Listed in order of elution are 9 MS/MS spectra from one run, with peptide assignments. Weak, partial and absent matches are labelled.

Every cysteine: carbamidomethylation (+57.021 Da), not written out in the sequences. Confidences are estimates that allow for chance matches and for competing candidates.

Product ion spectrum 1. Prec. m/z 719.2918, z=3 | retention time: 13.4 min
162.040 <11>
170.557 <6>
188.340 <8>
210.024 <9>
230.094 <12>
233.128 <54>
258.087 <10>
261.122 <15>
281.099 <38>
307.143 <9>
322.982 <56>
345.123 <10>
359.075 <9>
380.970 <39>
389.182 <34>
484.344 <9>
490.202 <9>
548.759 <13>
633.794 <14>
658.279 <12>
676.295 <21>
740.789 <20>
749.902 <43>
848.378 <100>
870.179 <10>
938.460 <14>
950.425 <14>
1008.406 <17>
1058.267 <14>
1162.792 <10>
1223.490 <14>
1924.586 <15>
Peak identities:
| m/z | ion |
|---|---|
| 307.143 | y2 +CK |
| 848.378 | y7 |
| 1008.406 | y8 +C |
| 1223.490 | y10 +SQ |
| 740.789 | y12^2 +PC |
| 261.122 | b2 +PY |
| 389.182 | b3 +Q |
| 676.295 | b6 +EGT |
| 658.279 | b6-H2O |
| 233.128 | a2 |
| 345.123 | int PCS |
Leading candidate: PYQEGTPCSQCPSGYHCK [90%]

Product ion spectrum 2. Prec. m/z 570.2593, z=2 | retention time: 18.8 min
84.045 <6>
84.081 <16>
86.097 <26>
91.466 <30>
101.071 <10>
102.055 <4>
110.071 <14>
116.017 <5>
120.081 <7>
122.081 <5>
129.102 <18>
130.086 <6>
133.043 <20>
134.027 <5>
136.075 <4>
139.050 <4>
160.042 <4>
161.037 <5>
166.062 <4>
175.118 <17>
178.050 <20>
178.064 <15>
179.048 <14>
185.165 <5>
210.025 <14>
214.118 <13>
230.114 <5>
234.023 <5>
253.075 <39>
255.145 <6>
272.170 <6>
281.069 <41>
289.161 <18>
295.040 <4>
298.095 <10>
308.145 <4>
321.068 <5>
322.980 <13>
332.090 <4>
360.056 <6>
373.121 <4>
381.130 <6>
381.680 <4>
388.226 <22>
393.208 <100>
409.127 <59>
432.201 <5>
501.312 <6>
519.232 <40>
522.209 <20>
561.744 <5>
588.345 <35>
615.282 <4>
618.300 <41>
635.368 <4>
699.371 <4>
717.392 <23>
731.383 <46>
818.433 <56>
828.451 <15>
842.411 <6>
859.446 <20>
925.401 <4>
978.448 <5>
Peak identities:
| m/z | ion |
|---|---|
| 175.118 | y1 +R |
| 272.170 | y2 +P |
| 432.201 | y3 +C |
| 519.232 | y4 +S |
| 618.300 | y5 +V |
| 731.383 | y6 +L |
| 842.411 | y7 +Q[-17.0265] |
| 298.095 | b2 +CH |
| 409.127 | b3 +Q[-17.0265] |
| 522.209 | b4 +L |
| 255.145 | y2-NH3 |
| 133.043 | a1 |
| 381.130 | a3 |
| 561.744 | parent-NH3^2 |
| 86.097 | L/I immonium |
| 110.071 | H immonium |
Leading candidate: CHQ[-17.0265]LVSCPR [55%]

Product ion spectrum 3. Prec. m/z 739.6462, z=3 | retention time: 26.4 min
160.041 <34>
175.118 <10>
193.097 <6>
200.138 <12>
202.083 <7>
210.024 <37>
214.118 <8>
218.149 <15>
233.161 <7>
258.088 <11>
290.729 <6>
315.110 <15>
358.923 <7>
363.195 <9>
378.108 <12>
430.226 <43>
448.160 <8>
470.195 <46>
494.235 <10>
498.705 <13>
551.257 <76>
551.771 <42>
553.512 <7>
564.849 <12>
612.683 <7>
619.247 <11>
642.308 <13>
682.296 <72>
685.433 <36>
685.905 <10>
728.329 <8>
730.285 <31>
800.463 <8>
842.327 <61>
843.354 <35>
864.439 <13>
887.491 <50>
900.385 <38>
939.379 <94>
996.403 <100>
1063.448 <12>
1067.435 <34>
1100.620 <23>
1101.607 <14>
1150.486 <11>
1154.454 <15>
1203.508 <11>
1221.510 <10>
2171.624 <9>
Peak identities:
| m/z | ion |
|---|---|
| 175.118 | y1 +R |
| 363.195 | y3 +TS |
| 494.235 | y4 +M |
| 551.257 | y5 +G |
| 682.296 | y6 +M |
| 842.327 | y7 +C |
| 939.379 | y8 +P |
| 470.195 | y8^2 |
| 996.403 | y9 +G |
| 498.705 | y9^2 |
| 1067.435 | y10 +A |
| 1154.454 | y11 +S |
| 730.285 | b6 |
| 843.354 | b7 +L |
| 900.385 | b8 +G |
| 1063.448 | b9 +Y |
| 1150.486 | b10 +S |
| 1221.510 | b11 +A |
| 1203.508 | b11-H2O |
| 258.088 | int PC |
| 315.110 | int GPC |
Leading candidate: KED[-18.0106]SCQLGYSAGPCMGMTSR [70%] or KE[-18.0106]DSCQLGYSAGPCMGMTSR [15%] or KEDS[-18.0106]CQLGYSAGPCMGMTSR [5%]
Positional isomers that this scan does not fully resolve.

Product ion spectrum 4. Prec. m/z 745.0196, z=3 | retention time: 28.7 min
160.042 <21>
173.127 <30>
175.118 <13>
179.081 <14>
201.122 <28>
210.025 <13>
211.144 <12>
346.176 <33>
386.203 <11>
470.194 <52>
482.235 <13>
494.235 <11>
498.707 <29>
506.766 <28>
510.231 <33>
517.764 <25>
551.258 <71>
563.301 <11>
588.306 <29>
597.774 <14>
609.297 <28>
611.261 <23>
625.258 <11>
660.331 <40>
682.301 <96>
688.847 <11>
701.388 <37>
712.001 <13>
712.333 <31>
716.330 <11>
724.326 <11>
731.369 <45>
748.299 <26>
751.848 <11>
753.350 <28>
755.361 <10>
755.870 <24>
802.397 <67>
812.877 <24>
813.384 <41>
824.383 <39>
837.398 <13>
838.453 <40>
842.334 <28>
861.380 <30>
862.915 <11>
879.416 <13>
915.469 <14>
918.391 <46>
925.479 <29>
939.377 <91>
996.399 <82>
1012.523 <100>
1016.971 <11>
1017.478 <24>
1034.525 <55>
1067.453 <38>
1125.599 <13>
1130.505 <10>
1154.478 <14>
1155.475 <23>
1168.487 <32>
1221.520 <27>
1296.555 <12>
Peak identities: none made
Leading candidate: none found

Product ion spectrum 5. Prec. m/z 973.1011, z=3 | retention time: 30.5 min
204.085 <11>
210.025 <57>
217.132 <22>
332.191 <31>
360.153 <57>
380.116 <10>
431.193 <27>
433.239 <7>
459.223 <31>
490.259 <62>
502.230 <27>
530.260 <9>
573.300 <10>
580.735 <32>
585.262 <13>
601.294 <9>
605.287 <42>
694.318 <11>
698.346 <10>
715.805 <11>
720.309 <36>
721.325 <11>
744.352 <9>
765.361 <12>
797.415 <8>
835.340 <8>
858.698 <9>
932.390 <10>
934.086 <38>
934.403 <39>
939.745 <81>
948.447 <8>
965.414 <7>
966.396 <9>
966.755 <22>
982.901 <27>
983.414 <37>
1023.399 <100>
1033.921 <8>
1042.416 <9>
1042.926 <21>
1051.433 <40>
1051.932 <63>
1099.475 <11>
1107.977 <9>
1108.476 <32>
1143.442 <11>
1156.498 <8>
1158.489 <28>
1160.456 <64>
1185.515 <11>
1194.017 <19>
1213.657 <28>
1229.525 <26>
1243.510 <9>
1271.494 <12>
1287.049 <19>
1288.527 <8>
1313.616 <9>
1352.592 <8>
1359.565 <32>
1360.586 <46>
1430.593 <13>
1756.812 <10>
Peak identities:
| m/z | ion |
|---|---|
| 332.191 | y3 +GQK |
| 433.239 | y4 +T |
| 490.259 | y5 +G |
| 605.287 | y6 +D |
| 720.309 | y7 +D |
| 835.340 | y8 +D |
| 966.396 | y9 +M |
| 1023.399 | y10 +G |
| 1160.456 | y11 +H |
| 580.735 | y11^2 |
| 1288.527 | y12 +Q |
| 1359.565 | y13 +A |
| 1430.593 | y14 +A |
| 715.805 | y14^2 |
| 983.414 | y19^2 |
| 1051.932 | y20^2 +H |
| 1108.476 | y21^2 +L |
| 858.698 | y25^3 |
| 459.223 | b4 |
| 530.260 | b5 +A |
| 601.294 | b6 +A |
| 744.352 | b14^2 |
| 1099.475 | b21^2 |
| 1143.442 | y11-NH3 |
| 1271.494 | y12-NH3 |
| 1042.926 | y20-H2O^2 |
| 1185.515 | y23-H2O^2 |
| 1352.592 | y26-NH3^2 |
| 797.415 | b8-H2O |
| 573.300 | a6 |
| 360.153 | int PFD |
| 431.193 | int PFDA |
| 502.230 | int PFDAA |
Leading candidate: VPFDAATLHTS[+27.9949]TAM[+15.9949]AAQHGMDDDGTGQK [30%] or VPFDAATLHT[+27.9949]STAM[+15.9949]AAQHGMDDDGTGQK [30%] or VPFDAATLHTST[+27.9949]AM[+15.9949]AAQHGMDDDGTGQK [30%]
Positional isomers that this scan does not fully resolve.

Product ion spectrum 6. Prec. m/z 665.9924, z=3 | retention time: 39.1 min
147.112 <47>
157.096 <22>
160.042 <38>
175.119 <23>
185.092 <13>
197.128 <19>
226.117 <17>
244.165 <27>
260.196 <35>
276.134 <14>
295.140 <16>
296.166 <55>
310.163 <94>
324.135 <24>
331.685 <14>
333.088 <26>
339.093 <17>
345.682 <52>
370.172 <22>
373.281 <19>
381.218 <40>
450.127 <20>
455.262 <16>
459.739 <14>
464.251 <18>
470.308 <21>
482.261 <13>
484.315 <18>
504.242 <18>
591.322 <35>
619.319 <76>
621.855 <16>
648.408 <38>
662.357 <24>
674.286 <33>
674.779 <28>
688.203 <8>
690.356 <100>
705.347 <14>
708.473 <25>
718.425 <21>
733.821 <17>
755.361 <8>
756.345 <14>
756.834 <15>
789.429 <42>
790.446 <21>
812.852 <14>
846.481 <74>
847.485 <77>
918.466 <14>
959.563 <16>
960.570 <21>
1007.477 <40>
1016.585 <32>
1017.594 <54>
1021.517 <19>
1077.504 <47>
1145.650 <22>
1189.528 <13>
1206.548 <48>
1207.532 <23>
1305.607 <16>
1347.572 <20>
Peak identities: none made
Leading candidate: unknown

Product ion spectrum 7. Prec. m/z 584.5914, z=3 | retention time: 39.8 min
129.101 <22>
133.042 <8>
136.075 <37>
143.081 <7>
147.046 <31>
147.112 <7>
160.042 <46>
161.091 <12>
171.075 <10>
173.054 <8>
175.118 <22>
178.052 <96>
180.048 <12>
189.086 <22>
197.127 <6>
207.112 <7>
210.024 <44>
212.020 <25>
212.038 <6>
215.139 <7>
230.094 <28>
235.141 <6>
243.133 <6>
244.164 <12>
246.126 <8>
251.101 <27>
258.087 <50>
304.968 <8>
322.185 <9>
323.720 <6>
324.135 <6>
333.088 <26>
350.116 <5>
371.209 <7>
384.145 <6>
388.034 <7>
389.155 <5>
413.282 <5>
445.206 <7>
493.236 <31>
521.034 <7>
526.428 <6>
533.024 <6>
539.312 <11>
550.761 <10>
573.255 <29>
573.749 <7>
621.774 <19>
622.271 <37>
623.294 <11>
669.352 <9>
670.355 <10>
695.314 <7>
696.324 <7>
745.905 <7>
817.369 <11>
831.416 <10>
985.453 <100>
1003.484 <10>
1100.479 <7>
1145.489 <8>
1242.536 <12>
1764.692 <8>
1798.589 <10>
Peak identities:
| m/z | ion |
|---|---|
| 175.118 | y1 +R |
| 322.185 | y2 +F |
| 623.294 | y5 +FN[-17.0265]G |
| 817.369 | y7 +GH |
| 985.453 | y9 +PA |
| 493.236 | y9^2 |
| 1145.489 | y10 +C |
| 573.255 | y10^2 |
| 1242.536 | y11 +P |
| 621.774 | y11^2 |
| 695.314 | y12^2 +F |
| 189.086 | b2 +ST |
| 171.075 | b2-H2O |
| 161.091 | a2 |
| 133.042 | C(cam) immonium |
Leading candidate: STSSFPCPAGHFN[-17.0265]GFR [70%]

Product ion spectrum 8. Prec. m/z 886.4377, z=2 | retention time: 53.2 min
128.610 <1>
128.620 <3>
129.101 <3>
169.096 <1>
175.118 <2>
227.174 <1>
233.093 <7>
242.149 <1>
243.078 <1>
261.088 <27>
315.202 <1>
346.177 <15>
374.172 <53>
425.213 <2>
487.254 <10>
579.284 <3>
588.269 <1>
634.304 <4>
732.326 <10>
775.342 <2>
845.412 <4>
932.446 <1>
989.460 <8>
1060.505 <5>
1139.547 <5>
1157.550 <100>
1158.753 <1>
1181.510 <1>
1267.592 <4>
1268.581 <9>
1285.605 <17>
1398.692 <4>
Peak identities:
| m/z | ion |
|---|---|
| 175.118 | y1 +R |
| 425.213 | y3 +SY |
| 588.269 | y4 +Y |
| 732.326 | y6 +GS |
| 845.412 | y7 +L |
| 932.446 | y8 +S |
| 989.460 | y9 +G |
| 1060.505 | y10 +A |
| 1157.550 | y11 +P |
| 579.284 | y11^2 |
| 1285.605 | y12 +Q |
| 1398.692 | y13 +L |
| 261.088 | b2 +[+27.9949]-TM |
| 374.172 | b3 +L |
| 487.254 | b4 +L |
| 1139.547 | y11-H2O |
| 1267.592 | y12-H2O |
| 1268.581 | y12-NH3 |
| 634.304 | y12-H2O^2 |
| 243.078 | b2-H2O |
| 233.093 | a2 |
| 346.177 | a3 |
| 169.096 | int PA |
| 227.174 | int LL |
| 242.149 | int LQ |
Leading candidate: [+27.9949]-TMLLQPAGSLGSYSYR [80%] or T[+27.9949]MLLQPAGSLGSYSYR [5%]
Positional isomers that this scan does not fully resolve.

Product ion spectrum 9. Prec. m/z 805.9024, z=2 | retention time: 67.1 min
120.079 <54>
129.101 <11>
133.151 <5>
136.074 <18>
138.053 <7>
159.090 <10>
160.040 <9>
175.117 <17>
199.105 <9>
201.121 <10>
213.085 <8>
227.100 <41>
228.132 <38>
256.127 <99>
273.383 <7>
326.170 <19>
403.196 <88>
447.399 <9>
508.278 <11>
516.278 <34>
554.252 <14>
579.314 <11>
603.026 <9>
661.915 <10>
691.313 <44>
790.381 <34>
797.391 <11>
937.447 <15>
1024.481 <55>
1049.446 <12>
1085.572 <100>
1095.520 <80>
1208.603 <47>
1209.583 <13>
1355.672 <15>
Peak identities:
| m/z | ion |
|---|---|
| 175.117 | y1 +R |
| 554.252 | y4 +EYS |
| 691.313 | y5 +H |
| 790.381 | y6 +V |
| 937.447 | y7 +F |
| 1024.481 | y8 +S |
| 1095.520 | y9 +A |
| 1208.603 | y10 +L |
| 1355.672 | y11 +F |
| 256.127 | b2 +[+27.9949]-NI |
| 403.196 | b3 +F |
| 516.278 | b4 +L |
| 228.132 | a2 |
| 797.391 | parent-NH3^2 |
| 120.079 | F immonium |
| 136.074 | Y immonium |
Leading candidate: [+27.9949]-NIFLASFVHEYSR [85%]

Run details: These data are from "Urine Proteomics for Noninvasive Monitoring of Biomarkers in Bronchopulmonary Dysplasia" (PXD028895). The sample was sourced from Homo sapiens. Feasibility study of urine proteomics in extremely low gestational age newborns at risk for bronchopulmonary dysplasia, using urine collected within 72 hours of birth. About half of the infants later developed bronchopulmonary dysplasia and half served as controls. The sample: material: urine; time: within 72 hours of birth; extract: MStern Blotting tryptic digest. Proteins were subjected to digestion with trypsin. MS/MS on Q Exactive, fragmentation by HCD.